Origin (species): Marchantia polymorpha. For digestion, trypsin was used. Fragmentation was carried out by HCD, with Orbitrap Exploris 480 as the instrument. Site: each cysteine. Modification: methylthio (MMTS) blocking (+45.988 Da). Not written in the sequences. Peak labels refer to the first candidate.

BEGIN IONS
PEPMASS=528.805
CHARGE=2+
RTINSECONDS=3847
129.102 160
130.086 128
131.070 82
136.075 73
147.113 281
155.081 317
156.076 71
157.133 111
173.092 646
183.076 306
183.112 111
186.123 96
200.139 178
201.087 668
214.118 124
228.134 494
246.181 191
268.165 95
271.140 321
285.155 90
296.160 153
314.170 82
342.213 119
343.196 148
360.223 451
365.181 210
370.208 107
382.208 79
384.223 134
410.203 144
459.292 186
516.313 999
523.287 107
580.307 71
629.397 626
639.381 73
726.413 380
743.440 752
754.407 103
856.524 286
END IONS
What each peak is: y1 +K = 147.113; y2 +V = 246.181; y3 +N = 360.223; y4 +V = 459.292; y5 +G = 516.313; y6 +L = 629.397; y7 +N = 743.440; y8 +L = 856.524; b2 +EA = 201.087; b3 +L = 314.170; y1-H2O = 129.102; y1-NH3 = 130.086; y3-H2O = 342.213; y3-NH3 = 343.196; y7-NH3 = 726.413; b2-H2O = 183.076; b3-H2O = 296.160; b4-H2O = 410.203; b5-H2O = 523.287; b6-H2O = 580.307; a2 = 173.092; internal VN-CO = 186.123; internal LN-CO = 200.139; internal VN = 214.118; internal LN = 228.134; internal GVN = 271.140; internal NLG = 285.155; internal GVNV = 370.208; internal NLGV = 384.223
Peptide call: EALNLGVNVK (0.99)
Formula: C46H81N13O15 | Intensity explained: 86% | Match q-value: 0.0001